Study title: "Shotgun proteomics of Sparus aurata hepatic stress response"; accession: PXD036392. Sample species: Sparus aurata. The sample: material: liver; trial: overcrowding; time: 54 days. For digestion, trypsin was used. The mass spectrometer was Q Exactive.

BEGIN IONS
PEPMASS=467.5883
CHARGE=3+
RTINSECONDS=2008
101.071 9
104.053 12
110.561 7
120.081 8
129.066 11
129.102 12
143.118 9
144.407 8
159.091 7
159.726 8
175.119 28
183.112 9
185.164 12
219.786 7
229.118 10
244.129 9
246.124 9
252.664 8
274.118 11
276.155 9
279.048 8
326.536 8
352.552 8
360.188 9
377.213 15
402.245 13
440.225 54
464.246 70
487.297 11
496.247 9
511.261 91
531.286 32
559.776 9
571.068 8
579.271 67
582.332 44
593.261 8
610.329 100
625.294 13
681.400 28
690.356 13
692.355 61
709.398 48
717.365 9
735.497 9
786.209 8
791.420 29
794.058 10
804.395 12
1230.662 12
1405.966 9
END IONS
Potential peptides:
1. RAPDAVVIDSTTR 0.99
Mods: none
Molecular formula: C58H101N19O21
Calculated mass: 1399.7419 Da
Error: +0.8 ppm
Intensity explained: 63%
Bond coverage: 8 of 12
Protein: Peroxisomal multifunctional enzyme type 2 (HSD17B4, A0A671UV56)
Position in protein: 486-498
Peak labels: 175.119: y1; 377.213: y3; 464.246: y4; 579.271: y5; 692.355: y6; 791.420: y7; 440.225: b4; 511.261: b5; 610.329: b6; 709.398: b7; 360.188: y3-NH3; 582.332: a6; 681.400: a7; 229.118: internal ID